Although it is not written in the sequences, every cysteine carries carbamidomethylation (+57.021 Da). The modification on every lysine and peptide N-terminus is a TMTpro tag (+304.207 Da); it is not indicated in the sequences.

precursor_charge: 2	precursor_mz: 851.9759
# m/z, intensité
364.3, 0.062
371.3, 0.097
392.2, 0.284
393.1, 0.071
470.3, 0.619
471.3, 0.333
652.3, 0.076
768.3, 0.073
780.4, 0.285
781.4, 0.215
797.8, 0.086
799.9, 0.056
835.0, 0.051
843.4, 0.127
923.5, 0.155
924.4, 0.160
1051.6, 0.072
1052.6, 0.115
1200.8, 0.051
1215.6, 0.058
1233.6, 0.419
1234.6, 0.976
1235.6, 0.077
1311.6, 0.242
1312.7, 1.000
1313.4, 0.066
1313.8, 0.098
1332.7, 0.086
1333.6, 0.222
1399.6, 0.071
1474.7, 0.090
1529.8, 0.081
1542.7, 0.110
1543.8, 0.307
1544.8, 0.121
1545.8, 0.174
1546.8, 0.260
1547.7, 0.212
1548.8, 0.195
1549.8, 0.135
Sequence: SPYGAPQLDVPVR 90%
PTMs: only the fixed ones
Chemical formula: C71[13C]7H124N18[15N]2O22
Precursor mass error: -0.1 ppm
Bonds covered: 5 of 12
Organism: Streptomyces formicae
Observed mass: 1701.937 Da
Residues the ladder does not order: P2-Y3, G4-A5, P6-D9, P11-R13
Peak annotations:
ion	m/z
y3	371.3
y4	470.3
y8	923.5
y10	1051.6
y12	1311.6
b1	392.2
b3	652.3
b5	780.4
b9	1233.6
b10	1332.7
b9-H2O	1215.6
a1	364.3
b1 isotope	393.1

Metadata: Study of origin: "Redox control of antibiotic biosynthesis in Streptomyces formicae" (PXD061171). Sampled organism(s): Streptomyces formicae. The digestion used trypsin. The measurements used Orbitrap Eclipse as the mass spectrometer and CID for fragmentation. The fragment scans are low resolution (about ±0.5 m/z).